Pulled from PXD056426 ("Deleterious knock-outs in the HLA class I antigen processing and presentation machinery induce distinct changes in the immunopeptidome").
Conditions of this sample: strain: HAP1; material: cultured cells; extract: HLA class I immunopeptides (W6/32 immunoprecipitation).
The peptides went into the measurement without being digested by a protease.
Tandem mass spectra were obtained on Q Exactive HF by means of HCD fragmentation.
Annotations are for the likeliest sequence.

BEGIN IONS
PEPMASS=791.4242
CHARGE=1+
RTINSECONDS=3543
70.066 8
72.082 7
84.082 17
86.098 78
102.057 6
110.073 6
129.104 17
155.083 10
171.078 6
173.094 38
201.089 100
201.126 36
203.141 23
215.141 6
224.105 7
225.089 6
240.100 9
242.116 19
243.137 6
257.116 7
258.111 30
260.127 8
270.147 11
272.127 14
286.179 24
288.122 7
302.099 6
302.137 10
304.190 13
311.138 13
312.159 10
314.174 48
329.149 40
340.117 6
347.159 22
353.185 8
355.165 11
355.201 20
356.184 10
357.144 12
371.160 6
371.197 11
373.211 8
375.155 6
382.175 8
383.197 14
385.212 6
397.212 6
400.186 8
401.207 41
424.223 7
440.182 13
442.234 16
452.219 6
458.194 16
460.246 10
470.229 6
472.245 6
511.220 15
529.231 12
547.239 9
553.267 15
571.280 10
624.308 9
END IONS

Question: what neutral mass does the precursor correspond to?
The value is 790.417 Da, the product of (m/z − 1.00728) and 1.

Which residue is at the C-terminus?
L/I, that is, leucine or isoleucine.

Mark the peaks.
[(86.098, "Imm-L/I"), (102.057, "Imm-E"), (173.094, "a2"), (201.089, "b2"), (201.126, "internal IS"), (203.141, "y2"), (215.141, "internal EI-CO"), (242.116, "internal STA-H2O"), (243.137, "internal EI"), (260.127, "internal STA"), (286.179, "a3"), (304.190, "y3"), (314.174, "b3"), (347.159, "internal SSTA"), (373.211, "y4-H2O"), (383.197, "b4-H2O"), (401.207, "b4"), (460.246, "y5-H2O"), (470.229, "b5-H2O"), (571.280, "b6-H2O")]

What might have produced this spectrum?
AEISSTAL (secure)

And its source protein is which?
Inositol hexakisphosphate and diphosphoinositol-pentakisphosphate kinase 2 (PPIP5K2, O43314), residues 1162 to 1169.

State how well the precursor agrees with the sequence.
Theory gives m/z 791.4145; the error is then +12.2 ppm.